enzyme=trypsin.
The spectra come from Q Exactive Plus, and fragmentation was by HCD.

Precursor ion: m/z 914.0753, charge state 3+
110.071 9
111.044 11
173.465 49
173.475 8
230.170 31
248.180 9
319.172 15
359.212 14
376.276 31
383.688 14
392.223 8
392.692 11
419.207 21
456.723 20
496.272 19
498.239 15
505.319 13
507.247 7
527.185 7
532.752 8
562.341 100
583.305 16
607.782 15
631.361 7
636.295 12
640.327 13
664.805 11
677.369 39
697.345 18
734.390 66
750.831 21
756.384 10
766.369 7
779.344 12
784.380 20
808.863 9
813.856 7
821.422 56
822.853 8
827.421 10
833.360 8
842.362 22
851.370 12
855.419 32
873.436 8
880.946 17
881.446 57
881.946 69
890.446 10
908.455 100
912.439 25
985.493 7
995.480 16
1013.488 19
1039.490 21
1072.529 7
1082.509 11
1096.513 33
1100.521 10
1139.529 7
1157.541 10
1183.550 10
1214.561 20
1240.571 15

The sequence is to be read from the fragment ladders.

The neutral mass calculated from the precursor m/z 914.0753 and charge 3+ is 2739.204 Da.

The y series goes from the C-terminus, and its starting value is water plus a proton (19.018):
y1 376.276: +357.258 = K(+229.16)
y2 505.319: +129.043 = E
y3 562.341: +57.022 = G
y4 677.369: +115.028 = perhaps D
y5 734.390: +57.021 = G
y6 821.422: +87.032 = S
y7 908.455: +87.033 = S
y8 1039.490: +131.035 = M
y9 1096.513: +57.023 = G
y10 1183.550: +87.037 = S
y11 1240.571: +57.021 = G
Whole peptide (MH+) minus the last y ion: 1499.64 = a gap that this step does not resolve

b ladder, read from the N-terminal end, beginning with a proton (1.007):
b1 359.212: +358.205 = E with the terminal +229.16
b2 496.272: +137.060 = H
b3 583.305: +87.033 = S
b4 640.327: +57.022 = G
b5 697.345: +57.018 = G
b6 784.380: +87.035 = S
b7 855.419: +71.039 = A
b8 912.439: +57.020 = G
b9 1013.488: +101.049 = T
b10 1100.521: +87.033 = S
b11 1157.541: +57.020 = G
b12 1214.561: +57.020 = G

The complement of y 1240.571 lies 286.09 from b 1214.561: a gap that this step does not resolve

Result: [+229.1629]-EHSGGSAGTSGG<286.09>GSGMSSG<115.028>GEK[+229.1629], incomplete where a mass is shown.

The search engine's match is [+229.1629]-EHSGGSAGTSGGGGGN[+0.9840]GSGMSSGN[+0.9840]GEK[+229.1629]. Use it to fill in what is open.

GGGN[+0.9840] accounts for the 286.09 gap (calc. 286.091).
N[+0.9840] accounts for the 115.028 gap (calc. 115.027).
Total: 2739.204 Da calculated, 2739.204 Da from the precursor.

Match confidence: confident
Marked peaks:
110.07 → imm. H
230.17 → intact tag
359.21 → b(1)
376.28 → y(1)
383.69 → b(6)-H2O^2
392.69 → b(6)^2
419.21 → b(7)-H2O^2
456.72 → b(8)^2
496.27 → b(2)
498.24 → b(9)-H2O^2
505.32 → y(2)
507.25 → b(9)^2
562.34 → y(3)
583.31 → b(3)
607.78 → b(12)^2
636.30 → b(13)^2
640.33 → b(4)
664.81 → b(14)^2
677.37 → y(4)
697.35 → b(5)
734.39 → y(5)
750.83 → b(16)^2
756.38 → a(6)
766.37 → b(6)-H2O
779.34 → b(17)^2
784.38 → b(6)
813.86 → b(18)-H2O^2
821.42 → y(6)
822.85 → b(18)^2
827.42 → a(7)
842.36 → b(19)-H2O^2
851.37 → b(19)^2
855.42 → b(7)
890.45 → y(7)-H2O
908.46 → y(7)
912.44 → b(8)
985.49 → a(9)
995.48 → b(9)-H2O
1013.49 → b(9)
1039.49 → y(8)
1072.53 → a(10)
1082.51 → b(10)-H2O
1096.51 → y(9)
1100.52 → b(10)
1139.53 → b(11)-H2O
1157.54 → b(11)
1183.55 → y(10)
1214.56 → b(12)
1240.57 → y(11)